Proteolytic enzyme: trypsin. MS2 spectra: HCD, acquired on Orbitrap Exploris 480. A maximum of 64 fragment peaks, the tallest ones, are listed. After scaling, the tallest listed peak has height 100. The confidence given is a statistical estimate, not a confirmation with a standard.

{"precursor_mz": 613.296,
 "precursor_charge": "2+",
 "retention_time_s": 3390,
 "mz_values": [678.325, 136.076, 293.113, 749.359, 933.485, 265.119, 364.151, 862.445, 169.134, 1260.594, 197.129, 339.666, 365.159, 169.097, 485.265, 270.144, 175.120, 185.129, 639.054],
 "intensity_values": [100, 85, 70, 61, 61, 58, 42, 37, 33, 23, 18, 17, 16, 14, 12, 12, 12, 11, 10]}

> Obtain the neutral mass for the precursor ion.
1224.577 Da, from (m/z − 1.00728) × 2.

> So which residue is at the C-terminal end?
The residue is arginine (R).

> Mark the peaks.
{"175.120": "y_1", "678.325": "y_5", "339.666": "y_5²⁺", "749.359": "y_6", "862.445": "y_7", "933.485": "y_8", "293.113": "b_2", "364.151": "b_3", "265.119": "a_2", "169.097": "internal AP", "185.129": "internal AL", "136.076": "Y immonium"}

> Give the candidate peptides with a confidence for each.
YEALAPENYR
Chance of being right: 99%
Close rivals: nothing close

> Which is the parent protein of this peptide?
Arf-GAP domain-containing protein (RvY_10660, A0A1D1VDJ2, Ramazzottius varieornatus), residues 98 to 107.

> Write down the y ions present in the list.
y1, y5, y6, y7 and y8.